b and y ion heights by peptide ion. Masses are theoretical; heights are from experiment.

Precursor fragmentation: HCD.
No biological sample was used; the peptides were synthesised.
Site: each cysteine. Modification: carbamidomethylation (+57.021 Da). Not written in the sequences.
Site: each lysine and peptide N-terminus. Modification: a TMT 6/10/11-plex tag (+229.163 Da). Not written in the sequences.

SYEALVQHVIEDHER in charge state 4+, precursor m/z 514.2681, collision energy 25
175.119 : 6 = y1;
221.114 : 8 = y3++;
278.627 : 18 = y4++;
304.162 : 6 = y2;
317.202 : 3 = b1;
345.505 : 7 = y8+++;
388.191 : 5 = y9+++;
399.691 : 3 = y6++;
421.214 : 20 = y10+++;
441.220 : 13 = y3;
449.225 : 10 = y7++;
458.909 : 20 = y11+++;
480.266 : 37 = b2;
482.588 : 14 = y12+++;
517.754 : 72 = y8++;
556.247 : 8 = y4;
579.311 : 12 = b8++;
581.784 : 36 = y9++;
609.308 : 64 = b3;
628.845 : 13 = b9++;
631.318 : 98 = y10++;
680.345 : 100 = b4;
685.290 : 14 = y5;
685.388 : 5 = b10++;
687.860 : 51 = y11++;
723.378 : 37 = y12++;
749.909 : 12 = b11++;
793.429 : 60 = b5;
798.374 : 23 = y6;
807.422 : 12 = b12++;
892.498 : 12 = b6;
897.442 : 17 = y7;
1020.556 : 6 = b7;
1034.501 : 6 = y8

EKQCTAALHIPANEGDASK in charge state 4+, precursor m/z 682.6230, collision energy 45
358.739 : 2 = b2++;
359.213 : 3 = b1;
376.276 : 15 = y1;
422.768 : 3 = b3++;
463.308 : 18 = y2;
502.784 : 9 = b4++;
534.345 : 25 = y3;
553.307 : 33 = b5++;
588.826 : 80 = b6++;
615.830 : 1 = y10++;
624.345 : 100 = b7++;
649.372 : 7 = y4;
680.887 : 24 = b8++;
706.393 : 18 = y5;
749.416 : 2 = b9++;
835.436 : 6 = y6;
844.529 : 2 = b3;
949.479 : 6 = y7;
1004.560 : 1 = b4;
1020.516 : 6 = y8;
1105.608 : 3 = b5;
1117.569 : 5 = y9;
1176.645 : 8 = b6;
1247.682 : 13 = b7;
1360.766 : 6 = b8

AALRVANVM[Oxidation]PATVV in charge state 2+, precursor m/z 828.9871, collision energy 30
217.155 : 10 = y2;
301.207 : 15 = b1;
318.202 : 5 = y3;
372.244 : 8 = b2;
463.293 : 6 = b7++;
485.328 : 6 = b3;
486.292 : 42 = y5;
512.827 : 16 = b8++;
586.345 : 61 = b9++;
633.328 : 4 = y6;
634.871 : 9 = b10++;
641.430 : 6 = b4;
670.390 : 70 = b11++;
720.913 : 100 = b12++;
740.498 : 3 = b5;
770.448 : 51 = b13++;
811.535 : 8 = b6;
925.578 : 8 = b7;
1024.646 : 20 = b8;
1171.682 : 33 = b9;
1339.772 : 4 = b11;
1440.819 : 6 = b12

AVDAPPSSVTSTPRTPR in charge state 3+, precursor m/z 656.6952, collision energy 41
175.119 : 11 = y1;
272.172 : 9 = y2;
301.207 : 21 = b1;
313.690 : 5 = y5++;
373.219 : 5 = y3;
400.276 : 10 = b2;
407.730 : 2 = y7++;
458.254 : 3 = y8++;
507.788 : 2 = y9++;
515.303 : 86 = b3;
551.304 : 2 = y10++;
586.340 : 100 = b4;
626.373 : 5 = y5;
643.347 : 9 = y12++;
691.873 : 22 = y13++;
727.392 : 22 = y14++;
784.905 : 2 = y15++;
798.433 : 3 = b14++;
814.453 : 3 = y7;
834.439 : 2 = y16++;
867.477 : 3 = b7;
897.483 : 2 = b16++;
915.501 : 4 = y8;
954.509 : 5 = b8;
1014.569 : 2 = y9;
1101.601 : 1 = y10;
1154.625 : 1 = b10;
1188.633 : 2 = y11;
1241.657 : 3 = b11;
1285.686 : 4 = y12;
1382.739 : 2 = y13

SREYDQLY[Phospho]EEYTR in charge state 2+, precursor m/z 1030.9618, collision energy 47
175.119 : 100 = y1;
276.167 : 27 = y2;
317.202 : 20 = b1;
439.230 : 33 = y3;
473.303 : 21 = b2;
504.751 : 36 = b6++;
561.293 : 15 = b7++;
568.273 : 24 = y4;
602.346 : 8 = b3;
682.808 : 6 = b8++;
697.315 : 6 = y5;
765.409 : 16 = b4;
880.436 : 60 = b5;
1008.495 : 14 = b6

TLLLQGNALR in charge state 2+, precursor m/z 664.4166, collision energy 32
175.119 : 100 = y1;
288.203 : 7 = y2;
331.218 : 67 = b1;
359.240 : 7 = y3;
444.302 : 63 = b2;
473.283 : 4 = y4;
530.305 : 25 = y5;
557.386 : 79 = b3;
658.363 : 36 = y6;
670.470 : 59 = b4;
771.447 : 50 = y7;
798.529 : 35 = b5;
855.550 : 14 = b6;
884.531 : 48 = y8;
969.593 : 20 = b7;
997.615 : 49 = y9;
1040.630 : 33 = b8;
1153.714 : 24 = b9

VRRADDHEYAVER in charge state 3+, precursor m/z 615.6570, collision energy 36
175.119 : 31 = y1;
321.224 : 3 = b3++;
414.256 : 42 = b5++;
452.220 : 5 = y7++;
471.770 : 100 = b6++;
474.267 : 4 = y4;
540.299 : 3 = b7++;
604.820 : 8 = b8++;
637.330 : 11 = y5;
721.871 : 8 = b10++;
766.373 : 5 = y6;
771.405 : 4 = b11++;
835.926 : 17 = b12++;
903.432 : 59 = y7;
1018.459 : 11 = y8